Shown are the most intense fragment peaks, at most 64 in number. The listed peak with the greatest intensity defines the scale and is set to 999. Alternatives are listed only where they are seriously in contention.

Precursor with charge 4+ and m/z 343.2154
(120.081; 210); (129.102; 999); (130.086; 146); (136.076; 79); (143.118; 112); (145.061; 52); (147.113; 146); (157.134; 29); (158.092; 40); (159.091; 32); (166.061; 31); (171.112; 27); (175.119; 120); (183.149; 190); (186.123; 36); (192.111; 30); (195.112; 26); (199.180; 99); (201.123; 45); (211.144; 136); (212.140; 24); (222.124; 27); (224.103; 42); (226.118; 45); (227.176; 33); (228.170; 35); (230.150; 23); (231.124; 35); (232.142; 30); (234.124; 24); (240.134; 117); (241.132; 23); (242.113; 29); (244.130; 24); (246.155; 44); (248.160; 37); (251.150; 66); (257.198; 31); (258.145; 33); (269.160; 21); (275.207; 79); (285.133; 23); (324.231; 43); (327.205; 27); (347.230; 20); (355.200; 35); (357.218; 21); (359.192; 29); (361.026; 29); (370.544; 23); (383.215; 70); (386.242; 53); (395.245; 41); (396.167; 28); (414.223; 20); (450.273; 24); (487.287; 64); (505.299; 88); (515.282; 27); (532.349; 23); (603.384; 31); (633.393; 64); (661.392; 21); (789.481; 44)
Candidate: GSPLLIGVKTEKK
Reliability: 0.99
Mods: none; Calculated monoisotopic mass: 1368.8341 Da; Mass error: -1.1 ppm; Matched intensity: 47%; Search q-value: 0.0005; Stretches of unproven order: G1-S2, G7-V8, T10-E11
Peak labels: 129.10 [y1-H2O+] | 147.11 [y1+] | 130.09 [y1-NH3+] | 505.30 [y4+] | 275.21 [y2+] | 487.29 [y4-H2O+] | 633.39 [y5+] | 386.24 [y3-H2O+] | 145.06 [b2+] | 789.48 [y7+] | 224.10 [b3-H2O+] | 395.25 [y7++] | 355.20 [b4+] | 257.20 [y2-H2O+] | 242.11 [b3+] | 359.19 [internal KTE] | 327.21 [a4+] | 450.27 [b5-H2O+]

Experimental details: The protease used was trypsin. Acquisition: HCD on Q Exactive.